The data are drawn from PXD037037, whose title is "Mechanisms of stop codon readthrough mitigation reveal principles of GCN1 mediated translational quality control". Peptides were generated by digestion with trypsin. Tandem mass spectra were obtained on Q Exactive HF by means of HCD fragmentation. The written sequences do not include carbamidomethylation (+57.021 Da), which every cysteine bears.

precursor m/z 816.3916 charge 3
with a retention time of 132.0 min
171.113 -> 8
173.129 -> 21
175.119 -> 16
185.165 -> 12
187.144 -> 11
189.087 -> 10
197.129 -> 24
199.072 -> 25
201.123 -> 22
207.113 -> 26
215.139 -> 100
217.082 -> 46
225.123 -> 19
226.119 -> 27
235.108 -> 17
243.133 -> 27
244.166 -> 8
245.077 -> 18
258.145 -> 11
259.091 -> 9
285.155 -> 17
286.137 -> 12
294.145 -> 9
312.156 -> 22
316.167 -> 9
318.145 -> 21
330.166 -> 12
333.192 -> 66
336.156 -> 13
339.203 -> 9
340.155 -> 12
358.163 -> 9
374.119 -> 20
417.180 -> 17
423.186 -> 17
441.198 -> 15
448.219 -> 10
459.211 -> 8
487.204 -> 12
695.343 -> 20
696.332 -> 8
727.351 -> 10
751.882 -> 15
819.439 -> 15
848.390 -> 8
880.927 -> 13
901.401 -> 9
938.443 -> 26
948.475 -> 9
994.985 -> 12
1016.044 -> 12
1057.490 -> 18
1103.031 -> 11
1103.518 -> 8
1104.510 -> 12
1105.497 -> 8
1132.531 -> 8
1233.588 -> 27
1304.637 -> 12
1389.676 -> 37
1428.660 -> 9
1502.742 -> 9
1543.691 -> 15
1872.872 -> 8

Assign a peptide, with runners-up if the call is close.
ELSELDEEIGVTNAVREDDWK (0.99)

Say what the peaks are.
171.113: internal-IG
173.129: internal-LS-CO
189.087: internal-SE-CO
199.072: internal-SE-H2O
201.123: internal-LS
215.139: a2
217.082: internal-SE
225.123: b2-H2O
243.133: b2
245.077: internal-DE
258.145: internal-GVT
259.091: internal-EE
285.155: internal-NAV
312.156: b3-H2O
316.167: y2-NH3
330.166: b3
333.192: y2
358.163: internal-ELD
374.119: internal-DEE
441.198: b4-H2O
448.219: y3
459.211: b4
487.204: internal-ELDE
695.343: y12++
751.882: y13++
848.390: y6
880.927: y15++
938.443: y16++
994.985: y17++
1103.031: y19++
1132.531: y9
1233.588: y10
1389.676: y12
1502.742: y13

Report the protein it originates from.
Large ribosomal subunit protein mL46 (mrpl-46, C0VXV6, Caenorhabditis elegans), residues 84 to 104.

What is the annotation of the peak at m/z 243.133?
m/z 243.133, ion b2, the first 2 residues (EL), charge 1+.